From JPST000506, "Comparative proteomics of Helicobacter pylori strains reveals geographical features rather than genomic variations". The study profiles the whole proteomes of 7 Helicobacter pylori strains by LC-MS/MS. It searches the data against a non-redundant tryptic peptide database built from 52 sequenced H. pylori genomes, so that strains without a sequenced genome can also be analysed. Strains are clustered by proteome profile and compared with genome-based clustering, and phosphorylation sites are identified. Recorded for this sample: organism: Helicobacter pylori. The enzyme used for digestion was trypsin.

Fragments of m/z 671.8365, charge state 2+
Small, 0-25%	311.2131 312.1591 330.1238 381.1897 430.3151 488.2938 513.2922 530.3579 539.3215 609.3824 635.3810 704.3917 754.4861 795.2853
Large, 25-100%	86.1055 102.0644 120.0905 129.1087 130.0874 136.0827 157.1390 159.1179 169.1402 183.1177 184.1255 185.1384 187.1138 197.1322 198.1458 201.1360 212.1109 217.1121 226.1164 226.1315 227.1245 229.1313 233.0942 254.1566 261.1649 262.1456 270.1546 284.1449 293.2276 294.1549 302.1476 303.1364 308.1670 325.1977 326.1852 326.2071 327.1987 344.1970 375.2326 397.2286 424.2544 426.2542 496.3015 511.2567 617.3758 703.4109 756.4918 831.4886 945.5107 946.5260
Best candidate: M(ox)SYNPVFLIDK
Confidence: probable
Modified residues: oxidation on M1
Elemental formula: C62H95N13O18S
Theoretical neutral mass: 1341.6639 Da
Precursor mass error: -4.0 ppm
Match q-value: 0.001
Order not shown by the fragments: M1-Y3, P5-V6, D10-K11
Peak labels: {"130.0874": "y1-17", "262.1456": "y2", "375.2326": "y3", "488.2938": "y4", "617.3758": "y5-18", "635.3810": "y5", "831.4886": "y7", "945.5107": "y8"}